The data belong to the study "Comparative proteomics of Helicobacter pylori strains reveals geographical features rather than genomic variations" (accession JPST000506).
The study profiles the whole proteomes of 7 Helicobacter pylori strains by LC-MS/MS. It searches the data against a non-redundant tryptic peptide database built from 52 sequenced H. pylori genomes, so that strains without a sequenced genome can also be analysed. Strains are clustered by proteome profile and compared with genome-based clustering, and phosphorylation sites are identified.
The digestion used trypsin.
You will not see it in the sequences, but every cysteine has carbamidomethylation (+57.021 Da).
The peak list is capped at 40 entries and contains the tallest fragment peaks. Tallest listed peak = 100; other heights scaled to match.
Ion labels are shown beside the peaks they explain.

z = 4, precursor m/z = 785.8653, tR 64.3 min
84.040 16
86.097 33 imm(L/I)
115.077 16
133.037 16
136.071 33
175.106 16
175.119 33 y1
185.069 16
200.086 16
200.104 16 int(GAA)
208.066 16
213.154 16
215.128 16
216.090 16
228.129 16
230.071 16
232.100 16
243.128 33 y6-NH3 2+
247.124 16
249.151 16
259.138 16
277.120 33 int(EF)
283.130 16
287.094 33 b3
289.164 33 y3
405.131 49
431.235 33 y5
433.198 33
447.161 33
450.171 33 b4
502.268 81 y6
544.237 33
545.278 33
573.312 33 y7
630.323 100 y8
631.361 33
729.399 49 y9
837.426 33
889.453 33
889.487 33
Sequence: DNGYIDGEFVLVESEHAAM(ox)SACVGAAAAGGR
Confidence in the match: 90%
PTMs: oxidation on M19 | Elemental formula: C131H202N38O48S2 | Explained intensity: 47% | Bonds covered: 9 of 30 | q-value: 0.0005 | Neutral mass: 3139.432 Da